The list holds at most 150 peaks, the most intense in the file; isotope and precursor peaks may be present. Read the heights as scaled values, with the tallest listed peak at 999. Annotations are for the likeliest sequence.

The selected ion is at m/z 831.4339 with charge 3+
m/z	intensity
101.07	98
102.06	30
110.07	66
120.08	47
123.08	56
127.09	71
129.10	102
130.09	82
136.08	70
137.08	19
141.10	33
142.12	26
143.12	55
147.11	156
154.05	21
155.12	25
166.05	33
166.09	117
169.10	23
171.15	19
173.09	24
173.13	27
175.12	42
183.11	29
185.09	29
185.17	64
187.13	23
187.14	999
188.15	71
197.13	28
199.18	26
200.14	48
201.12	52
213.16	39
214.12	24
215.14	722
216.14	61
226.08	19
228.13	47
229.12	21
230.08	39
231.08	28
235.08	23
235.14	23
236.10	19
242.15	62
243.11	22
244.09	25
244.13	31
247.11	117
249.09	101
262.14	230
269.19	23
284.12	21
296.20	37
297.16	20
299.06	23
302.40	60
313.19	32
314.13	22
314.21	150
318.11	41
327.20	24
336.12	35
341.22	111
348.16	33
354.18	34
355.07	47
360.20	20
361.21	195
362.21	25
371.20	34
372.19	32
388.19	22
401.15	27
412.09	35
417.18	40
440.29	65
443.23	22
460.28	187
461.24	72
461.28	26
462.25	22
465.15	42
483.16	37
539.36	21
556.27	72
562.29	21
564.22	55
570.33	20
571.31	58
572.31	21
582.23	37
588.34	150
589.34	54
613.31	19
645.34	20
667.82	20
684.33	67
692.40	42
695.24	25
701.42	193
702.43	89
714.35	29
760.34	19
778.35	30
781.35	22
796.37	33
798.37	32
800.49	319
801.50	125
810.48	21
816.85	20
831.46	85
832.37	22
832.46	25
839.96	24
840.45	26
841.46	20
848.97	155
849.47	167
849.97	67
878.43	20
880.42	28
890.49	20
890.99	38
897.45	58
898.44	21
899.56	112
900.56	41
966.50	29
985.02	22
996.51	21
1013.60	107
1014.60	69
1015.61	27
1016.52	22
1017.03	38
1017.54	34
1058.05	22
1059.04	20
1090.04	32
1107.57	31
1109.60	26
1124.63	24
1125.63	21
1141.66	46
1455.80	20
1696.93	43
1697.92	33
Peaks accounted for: 101.07 imm Q, 102.06 imm E, 129.10 y1-18, 130.09 y1-17, 147.11 y1, 185.09 internal-PS, 185.17 internal-LV-28, 187.14 a2, 188.15 a2 isotope, 197.13 b2-18, 200.14 internal-QV-28, 213.16 internal-LV, 214.12 internal-NV, 215.14 b2, 216.14 b2 isotope, 228.13 internal-QV, 231.08 internal-M(+15.99)T-18, 235.08 internal-SM(+15.99), 242.15 internal-IQ, 243.11 internal-QN, 244.13 y2-18, 247.11 internal-VM(+15.99), 249.09 internal-M(+15.99)T, 262.14 y2, 296.20 b3-18, 313.19 internal-NVV, 314.13 internal-PSE, 314.21 b3, 318.11 internal-M(+15.99)TS-18, 327.20 internal-QVV, 336.12 internal-M(+15.99)TS, 341.22 internal-VIQ, 348.16 internal-VM(+15.99)T, 354.18 internal-EK(+114.04)-18, 360.20 internal-LVM(+15.99), 361.21 y3, 362.21 y3 isotope, 371.20 internal-K(+114.04)Q, 372.19 internal-EK(+114.04), 440.29 internal-VVIQ, 443.23 b4-18, 460.28 y4, 461.24 b4, 461.28 y4 isotope, 462.25 b4 isotope, 483.16 internal-M(+15.99)TSM(+15.99), 556.27 internal-PSEK(+114.04), 562.29 b5, 570.33 y5-18, 571.31 y5-17, 572.31 y5-17 isotope, 588.34 y5, 589.34 y5 isotope, 684.33 internal-PSEK(+114.04)Q, 692.40 y11^2, 701.42 y6, 702.43 y6 isotope, 778.35 b7-18, 796.37 b7, 800.49 y7, 801.50 y7 isotope, 839.96 y14-18^2, 848.97 y14^2, 849.47 y14^2 isotope, 849.97 y14^2 2nd isotope, 899.56 y8, 900.56 y8 isotope, 1013.60 y9, 1014.60 y9 isotope, 1015.61 y9 2nd isotope, 1016.52 y17^2, 1017.03 y17^2 isotope, 1017.54 y17^2 2nd isotope, 1058.05 y18-64^2, 1090.04 y18^2, 1107.57 b19-17^2, 1124.63 y10-17, 1125.63 y10-17 isotope, 1141.66 y10, 1696.93 y14, 1697.92 y14 isotope
Leading candidate: TLVM(+15.99)TSM(+15.99)PSEK(+114.04)QNVVIQVVDK
Probability: 0.99
Modified residues: oxidation on M4, oxidation on M7 and a diglycine remnant of ubiquitin on K11
Chemical formula: C105H182N28O37S2
Monoisotopic mass: 2491.2662 Da
Mass error: +5.5 ppm
Share of listed intensity explained: 75%
Precursor neutral mass: 2491.280 Da
Residues whose order the peaks leave open: T1-L2, S6-M7, P8-E10

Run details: Species of origin: Homo sapiens. Sample conditions: strain: U2OS; material: cells; treatment: MG132 (proteasome inhibitor); dose: 10 µM; time: 4 h; medium: DMEM with 10% fetal bovine serum; extract: diGly (K-ε-GG) antibody enrichment; fraction: pool P2. Digestion of the proteins employed trypsin. Run on Q Exactive, fragmented with HCD.